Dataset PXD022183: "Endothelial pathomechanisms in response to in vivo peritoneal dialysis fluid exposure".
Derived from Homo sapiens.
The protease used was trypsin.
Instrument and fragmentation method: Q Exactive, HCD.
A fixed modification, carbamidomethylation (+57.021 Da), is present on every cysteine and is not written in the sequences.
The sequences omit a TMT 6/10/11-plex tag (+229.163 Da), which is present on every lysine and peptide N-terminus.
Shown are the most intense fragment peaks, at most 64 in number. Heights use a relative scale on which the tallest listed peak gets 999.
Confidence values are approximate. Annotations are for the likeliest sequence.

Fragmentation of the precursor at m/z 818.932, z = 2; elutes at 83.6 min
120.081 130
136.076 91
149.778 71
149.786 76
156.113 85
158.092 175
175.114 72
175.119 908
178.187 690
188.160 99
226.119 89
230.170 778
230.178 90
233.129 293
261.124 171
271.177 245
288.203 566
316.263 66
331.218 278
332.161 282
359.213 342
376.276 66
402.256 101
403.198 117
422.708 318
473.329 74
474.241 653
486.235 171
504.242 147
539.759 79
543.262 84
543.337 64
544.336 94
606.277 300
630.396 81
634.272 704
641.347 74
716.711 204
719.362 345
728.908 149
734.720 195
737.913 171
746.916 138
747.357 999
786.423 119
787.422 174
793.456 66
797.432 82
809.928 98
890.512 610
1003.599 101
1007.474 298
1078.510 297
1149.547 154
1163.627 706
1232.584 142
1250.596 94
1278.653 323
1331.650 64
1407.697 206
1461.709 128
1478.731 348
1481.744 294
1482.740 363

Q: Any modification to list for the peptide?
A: No, nothing to report.

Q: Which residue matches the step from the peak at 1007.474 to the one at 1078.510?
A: The residue mass of alanine (A) is 71.037, which matches the gap of 71.036.

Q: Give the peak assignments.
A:
mz,ion
175.119,y1
288.203,y2
630.396,y6
793.456,y7
890.512,y8
1003.599,y9
1163.627,y10
1278.653,y11
359.213,b1
474.241,b2
634.272,b3
747.357,b4
1007.474,b6
1078.510,b7
1149.547,b8
1250.596,b9
158.092,y1-NH3
271.177,y2-NH3
1232.584,b9-H2O
1331.650,b10-H2O
331.218,a1
606.277,a3
719.362,a4
809.928,p-H2O++
233.129,int PY-CO
261.124,int PY
332.161,int PYA
403.198,int PYAA
136.076,Y immonium
230.170,tag ion

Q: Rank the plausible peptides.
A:
* EDCLPYAATVLR | 99%

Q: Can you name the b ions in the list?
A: b1, b2, b3, b4, b6, b7, b8 and b9.